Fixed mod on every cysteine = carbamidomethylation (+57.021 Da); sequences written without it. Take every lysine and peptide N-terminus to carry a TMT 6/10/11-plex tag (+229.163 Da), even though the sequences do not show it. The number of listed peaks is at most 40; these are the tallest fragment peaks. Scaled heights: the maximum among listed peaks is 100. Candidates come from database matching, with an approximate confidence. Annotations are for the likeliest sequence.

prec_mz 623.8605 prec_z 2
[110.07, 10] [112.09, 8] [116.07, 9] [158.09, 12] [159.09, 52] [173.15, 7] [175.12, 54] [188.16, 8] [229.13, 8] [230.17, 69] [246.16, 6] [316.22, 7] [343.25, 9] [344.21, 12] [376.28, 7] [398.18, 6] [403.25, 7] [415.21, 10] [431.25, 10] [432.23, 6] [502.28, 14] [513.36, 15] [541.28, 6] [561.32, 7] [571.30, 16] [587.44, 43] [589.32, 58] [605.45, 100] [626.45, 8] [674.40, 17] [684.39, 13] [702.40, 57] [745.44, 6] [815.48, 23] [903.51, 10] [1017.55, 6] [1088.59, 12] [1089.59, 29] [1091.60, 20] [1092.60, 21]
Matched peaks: y1 at 175.12 | y2 at 246.16 | y3 at 432.23 | y6 at 745.44 | y8 at 903.51 | b1 at 344.21 | b2 at 431.25 | b3 at 502.28 | b4 at 589.32 | b5 at 702.40 | b6 at 815.48 | y1-NH3 at 158.09 | y2-NH3 at 229.13 | y3-NH3 at 415.21 | b4-H2O at 571.30 | b5-H2O at 684.39 | a1 at 316.22 | a2 at 403.25 | a4 at 561.32 | a5 at 674.40 | R-NH3 immonium at 112.09 | W immonium at 159.09 | intact tag at 230.17
Plausible peptides:
1) NSASLIWAR - 99%
Calculated monoisotopic mass: 1245.7033 Da
Error: +2.6 ppm
Share of listed intensity explained: 60%
Bond coverage: 8 of 8
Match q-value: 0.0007
Source protein: Titin (Ttn, A2ASS6)
Location: 20993-21001
Organism: Mus musculus
Precursor neutral mass: 1245.706 Da
Order not fixed by the main ion series: none

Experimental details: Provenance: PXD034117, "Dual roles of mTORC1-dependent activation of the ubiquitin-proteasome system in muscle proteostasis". The origin of the sample is Mus musculus. Sample conditions: material: skeletal muscle. Protease: trypsin. The data come from Q Exactive HF.